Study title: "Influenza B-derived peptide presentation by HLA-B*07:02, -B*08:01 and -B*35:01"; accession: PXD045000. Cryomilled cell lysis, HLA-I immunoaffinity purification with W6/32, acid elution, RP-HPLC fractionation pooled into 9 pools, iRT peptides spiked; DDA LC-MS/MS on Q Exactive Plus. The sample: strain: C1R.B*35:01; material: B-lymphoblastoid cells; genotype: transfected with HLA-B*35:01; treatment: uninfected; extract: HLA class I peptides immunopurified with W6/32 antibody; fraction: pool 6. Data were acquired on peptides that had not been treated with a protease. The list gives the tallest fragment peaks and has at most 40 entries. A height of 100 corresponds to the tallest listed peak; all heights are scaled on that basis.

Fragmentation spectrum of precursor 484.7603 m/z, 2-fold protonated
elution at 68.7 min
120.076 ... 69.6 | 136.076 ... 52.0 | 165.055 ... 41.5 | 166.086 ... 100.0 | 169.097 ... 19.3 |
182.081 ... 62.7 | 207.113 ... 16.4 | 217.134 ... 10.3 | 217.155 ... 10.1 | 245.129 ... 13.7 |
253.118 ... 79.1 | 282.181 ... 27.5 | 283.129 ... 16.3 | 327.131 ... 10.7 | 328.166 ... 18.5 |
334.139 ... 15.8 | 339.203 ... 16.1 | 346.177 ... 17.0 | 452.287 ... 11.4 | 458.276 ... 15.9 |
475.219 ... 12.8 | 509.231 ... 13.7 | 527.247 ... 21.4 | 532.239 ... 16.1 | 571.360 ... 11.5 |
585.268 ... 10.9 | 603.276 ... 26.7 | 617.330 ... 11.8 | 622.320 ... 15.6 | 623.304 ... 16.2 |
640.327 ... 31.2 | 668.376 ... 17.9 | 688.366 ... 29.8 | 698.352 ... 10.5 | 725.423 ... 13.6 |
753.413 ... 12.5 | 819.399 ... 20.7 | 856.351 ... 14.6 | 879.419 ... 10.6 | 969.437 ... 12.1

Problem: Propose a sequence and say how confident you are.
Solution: LPALGFSTY (99%)

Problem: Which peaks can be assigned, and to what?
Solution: 136.08 Imm-Y; 182.08 y(1); 282.18 b(3); 283.13 y(2); 452.29 b(5); 668.38 b(7)-H2O

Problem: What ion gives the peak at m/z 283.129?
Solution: The identity of the m/z 283.129 peak is y(2): the last 2 residues (TY), charge 1+.

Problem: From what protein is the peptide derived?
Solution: Lysosomal alpha-mannosidase (MAN2B1, O00754), residues 570 to 578.

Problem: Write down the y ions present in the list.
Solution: y1 and y2.